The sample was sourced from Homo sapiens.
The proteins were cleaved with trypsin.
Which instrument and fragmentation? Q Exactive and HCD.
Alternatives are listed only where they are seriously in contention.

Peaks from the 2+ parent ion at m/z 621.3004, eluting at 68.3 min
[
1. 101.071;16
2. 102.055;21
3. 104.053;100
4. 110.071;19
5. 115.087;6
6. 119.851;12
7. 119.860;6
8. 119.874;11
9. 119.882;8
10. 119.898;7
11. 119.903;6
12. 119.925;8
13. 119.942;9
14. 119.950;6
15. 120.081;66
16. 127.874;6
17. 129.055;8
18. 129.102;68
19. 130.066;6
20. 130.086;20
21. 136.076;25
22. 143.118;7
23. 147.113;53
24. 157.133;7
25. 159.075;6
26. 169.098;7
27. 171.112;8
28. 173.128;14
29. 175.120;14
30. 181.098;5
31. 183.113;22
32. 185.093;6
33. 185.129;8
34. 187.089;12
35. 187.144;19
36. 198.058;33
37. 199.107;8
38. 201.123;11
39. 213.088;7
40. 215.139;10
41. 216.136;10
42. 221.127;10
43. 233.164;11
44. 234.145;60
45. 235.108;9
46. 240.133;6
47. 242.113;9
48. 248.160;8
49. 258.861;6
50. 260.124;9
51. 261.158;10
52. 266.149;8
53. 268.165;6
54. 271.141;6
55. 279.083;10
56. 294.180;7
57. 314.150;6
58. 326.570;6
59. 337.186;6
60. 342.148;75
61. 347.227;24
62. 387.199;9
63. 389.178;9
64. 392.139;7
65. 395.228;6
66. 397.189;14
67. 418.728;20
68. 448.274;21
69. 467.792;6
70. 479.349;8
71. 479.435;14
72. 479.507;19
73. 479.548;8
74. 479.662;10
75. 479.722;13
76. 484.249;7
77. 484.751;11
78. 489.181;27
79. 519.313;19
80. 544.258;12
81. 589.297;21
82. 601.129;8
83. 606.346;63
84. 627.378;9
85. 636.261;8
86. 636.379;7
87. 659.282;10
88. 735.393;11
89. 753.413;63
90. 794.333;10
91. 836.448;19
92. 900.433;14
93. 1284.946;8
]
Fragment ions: y1 (147.11), y2 (234.15), y3 (347.23), y4 (448.27), y5 (519.31), y6 (606.35), y7 (753.41), y8 (900.43), b3 (342.15), b4 (489.18), b5 (636.26), b7 (794.33), y1-H2O (129.10), y1-NH3 (130.09), y2-H2O (216.14), y7-H2O (735.39), y8-CH4SO (836.45), b6-CH4SO (659.28), a2 (183.11), a3 (314.15), precursor-CH4SO++ (589.30), int SA (159.08), int LS-CO (173.13), int TL-CO (187.14), int LS (201.12), int TL (215.14), int FS (235.11), int SAT-H2O (242.11), int SAT (260.12), int MM(ox) (279.08), imm. Q (101.07), imm. M (104.05), imm. F (120.08)
Call: (pyro)-QVMM(ox)FSATLSK
Estimated probability: 0.99
Other contenders: none found
PTMs: cyclisation to pyroglutamate on the N-terminus and oxidation on M4; Chemical formula: C54H88N12O17S2; Monoisotopic mass: 1240.5832 Da; Bonds covered: 8 of 10; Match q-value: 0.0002; Protein's organism: Homo sapiens